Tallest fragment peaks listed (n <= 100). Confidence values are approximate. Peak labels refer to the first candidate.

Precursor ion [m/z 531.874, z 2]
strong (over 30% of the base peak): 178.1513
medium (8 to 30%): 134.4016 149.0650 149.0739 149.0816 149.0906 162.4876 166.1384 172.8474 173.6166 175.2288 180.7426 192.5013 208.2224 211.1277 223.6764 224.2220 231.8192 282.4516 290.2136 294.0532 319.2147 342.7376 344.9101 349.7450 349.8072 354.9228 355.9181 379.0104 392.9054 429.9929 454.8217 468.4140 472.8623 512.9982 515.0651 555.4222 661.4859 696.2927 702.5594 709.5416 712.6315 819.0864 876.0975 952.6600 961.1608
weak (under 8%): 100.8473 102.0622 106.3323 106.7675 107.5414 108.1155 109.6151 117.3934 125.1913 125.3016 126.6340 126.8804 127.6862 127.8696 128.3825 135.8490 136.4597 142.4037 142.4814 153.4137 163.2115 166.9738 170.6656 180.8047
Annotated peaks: nothing assigned
Proposed peptide: no confident match
Neutral mass: 1061.733 Da

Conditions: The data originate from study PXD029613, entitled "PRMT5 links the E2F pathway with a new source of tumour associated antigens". Taxon: Homo sapiens. Experimental condition: strain: HCT116; material: colon cancer cells. These are peptides measured without any protease digest. MS instrument: Orbitrap Fusion Lumos.